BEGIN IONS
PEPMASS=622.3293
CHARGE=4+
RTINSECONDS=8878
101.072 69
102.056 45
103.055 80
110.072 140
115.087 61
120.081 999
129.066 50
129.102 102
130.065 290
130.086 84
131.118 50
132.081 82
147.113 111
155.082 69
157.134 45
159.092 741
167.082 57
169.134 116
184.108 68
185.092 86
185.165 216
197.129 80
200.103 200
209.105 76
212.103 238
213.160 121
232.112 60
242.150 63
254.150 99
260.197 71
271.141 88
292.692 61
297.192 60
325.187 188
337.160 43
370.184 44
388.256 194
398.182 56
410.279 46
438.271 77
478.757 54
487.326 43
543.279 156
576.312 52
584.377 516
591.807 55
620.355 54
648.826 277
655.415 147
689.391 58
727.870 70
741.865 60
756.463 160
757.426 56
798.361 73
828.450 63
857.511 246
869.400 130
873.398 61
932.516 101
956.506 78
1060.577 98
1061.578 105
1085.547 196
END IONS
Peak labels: y1 +K at 147.113, y2 +L at 260.197, y4 +GA at 388.256, y5 +V at 487.326, y6 +P at 584.377, y6++ at 292.692, y7 +A at 655.415, y8 +T at 756.463, y9 +T at 857.511, b2 +IV at 213.160, b6 at 620.355, b8 +HA at 828.450, b9 +Q at 956.506, b9++ at 478.757, b10 +E at 1085.547, b10++ at 543.279, b11++ +P at 591.807, b12++ +N at 648.826, b13++ +W at 741.865, y1-H2O at 129.102, y1-NH3 at 130.086, a2 at 185.165, internal-GA at 129.066, internal-PV-CO at 169.134, internal-PN-CO at 184.108, internal-PV at 197.129, internal-AQ at 200.103, internal-AH at 209.105, internal-PN at 212.103, internal-GAL at 242.150, internal-PVG at 254.150, internal-APVG at 325.187, internal-HAQ at 337.160, internal-PNW at 398.182, internal-PVGAL at 438.271, imm Q at 101.072, imm E at 102.056, imm H at 110.072, imm F at 120.081, imm W at 159.092
Interpretation: IVAHAQHAQEPNWFTTAPVGALK (0.99)
PTMs: none
Elemental formula: C114H172N32O31
Mass error: +0.6 ppm
Share of listed intensity explained: 77%
Backbone bonds with an ion: 16 of 22
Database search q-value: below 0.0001
Protein match: Acetyl-CoA C-acyltransferase (L490_4778, A0ABR4RIR6)
Position in protein: 276-298
Organism: Bordetella bronchiseptica
Neutral mass: 2485.288 Da

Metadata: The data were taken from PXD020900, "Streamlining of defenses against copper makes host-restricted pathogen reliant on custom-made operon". The sample material stems from Bordetella bronchiseptica. Sample details: material: cells; medium: Stainer-Scholte medium. Protease for the digest: trypsin. The mass spectrometer was Q Exactive.